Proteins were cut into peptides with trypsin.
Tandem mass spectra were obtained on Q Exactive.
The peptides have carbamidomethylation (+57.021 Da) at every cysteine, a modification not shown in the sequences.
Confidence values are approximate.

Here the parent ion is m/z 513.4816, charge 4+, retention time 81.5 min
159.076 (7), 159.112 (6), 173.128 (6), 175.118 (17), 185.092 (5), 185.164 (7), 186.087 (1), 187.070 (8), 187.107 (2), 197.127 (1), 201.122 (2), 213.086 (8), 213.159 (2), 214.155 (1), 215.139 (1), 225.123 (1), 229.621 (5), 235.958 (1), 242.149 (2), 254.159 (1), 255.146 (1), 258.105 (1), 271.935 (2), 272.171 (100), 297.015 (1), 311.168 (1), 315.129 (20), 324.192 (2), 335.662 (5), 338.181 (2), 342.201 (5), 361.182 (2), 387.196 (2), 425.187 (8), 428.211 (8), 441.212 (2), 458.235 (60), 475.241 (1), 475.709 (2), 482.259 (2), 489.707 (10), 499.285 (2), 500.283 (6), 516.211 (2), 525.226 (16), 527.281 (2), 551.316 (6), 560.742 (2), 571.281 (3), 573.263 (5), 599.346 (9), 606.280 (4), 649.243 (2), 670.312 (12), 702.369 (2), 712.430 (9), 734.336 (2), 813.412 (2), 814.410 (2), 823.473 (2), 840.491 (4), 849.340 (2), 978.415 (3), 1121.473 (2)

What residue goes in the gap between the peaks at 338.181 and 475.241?
A residue mass of 137.059, that of histidine (H), matches the observed gap of 137.060.

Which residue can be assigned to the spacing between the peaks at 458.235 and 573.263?
A residue mass of 115.027, that of aspartate (D), matches the observed gap of 115.028.

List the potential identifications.
TVHHMQDEAANFPDPADR
Reliability: 99%

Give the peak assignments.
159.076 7 n/a
159.112 6 n/a
173.128 6 a(2)
175.118 17 y(1)
185.092 5 n/a
185.164 7 n/a
186.087 1 n/a
187.070 8 n/a
187.107 2 n/a
197.127 1 n/a
201.122 2 b(2)
213.086 8 n/a
213.159 2 n/a
214.155 1 n/a
215.139 1 n/a
225.123 1 n/a
229.621 5 y(4)++
235.958 1 n/a
242.149 2 n/a
254.159 1 n/a
255.146 1 n/a
258.105 1 n/a
271.935 2 n/a
272.171 100 n/a
297.015 1 n/a
311.168 1 n/a
315.129 20 n/a
324.192 2 n/a
335.662 5 y(6)++
338.181 2 b(3)
342.201 5 n/a
361.182 2 y(3)
387.196 2 n/a
425.187 8 b(7)++
428.211 8 n/a
441.212 2 y(4)-NH3
458.235 60 y(4)
475.241 1 b(4)
475.709 2 n/a
482.259 2 n/a
489.707 10 b(8)++
499.285 2 n/a
500.283 6 n/a
516.211 2 n/a
525.226 16 b(9)++
527.281 2 n/a
551.316 6 n/a
560.742 2 b(10)++
571.281 3 n/a
573.263 5 y(5)
599.346 9 n/a
606.280 4 b(5)
649.243 2 n/a
670.312 12 y(6)
702.369 2 n/a
712.430 9 n/a
734.336 2 b(6)
813.412 2 n/a
814.410 2 n/a
823.473 2 n/a
840.491 4 n/a
849.340 2 n/a
978.415 3 b(8)
1121.473 2 n/a